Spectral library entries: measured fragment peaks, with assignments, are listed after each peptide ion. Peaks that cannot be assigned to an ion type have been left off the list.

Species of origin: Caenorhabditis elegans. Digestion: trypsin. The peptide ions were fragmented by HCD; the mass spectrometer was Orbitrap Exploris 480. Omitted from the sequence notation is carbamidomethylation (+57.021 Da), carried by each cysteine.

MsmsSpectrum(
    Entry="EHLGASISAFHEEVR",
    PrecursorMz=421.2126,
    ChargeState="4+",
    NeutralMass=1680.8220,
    Mz=[120.080,175.118,239.113,242.149,249.096,267.109,335.166,352.195,408.702,487.737,532.274,577.276,595.278,669.329,816.398],
    relInt=[100.0,79.3,48.6,16.4,19.0,25.5,37.3,37.7,25.4,52.0,15.4,16.5,16.1,28.0,14.2],
    ion=["Imm-F","y1","a2","int. LGA","b2-H2O","b2","y5++","a3","y6++","y8++","y4","b6-H2O","b6","y5","y6"]
)
Confidence in the match: very strong

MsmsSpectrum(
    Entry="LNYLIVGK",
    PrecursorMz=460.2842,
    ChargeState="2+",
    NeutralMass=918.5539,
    Mz=[129.102,130.086,136.075,147.112,186.122,200.138,204.133,211.107,228.133,303.201,374.168,390.235,391.193,416.286,487.249,504.279,529.369,692.428,806.474],
    relInt=[46.1,30.2,100.0,62.8,5.6,6.9,43.8,16.8,37.8,87.1,5.5,9.1,21.0,28.3,8.8,6.8,18.8,36.8,26.8],
    ion=["y1-H2O","y1-NH3","Imm-Y","y1","y2-H2O","a2","y2","b2-NH3","b2","y3","b3-NH3","int. YLI","b3","y4","b4-NH3","b4","y5","y6","y7"]
)
Confidence in the match: very strong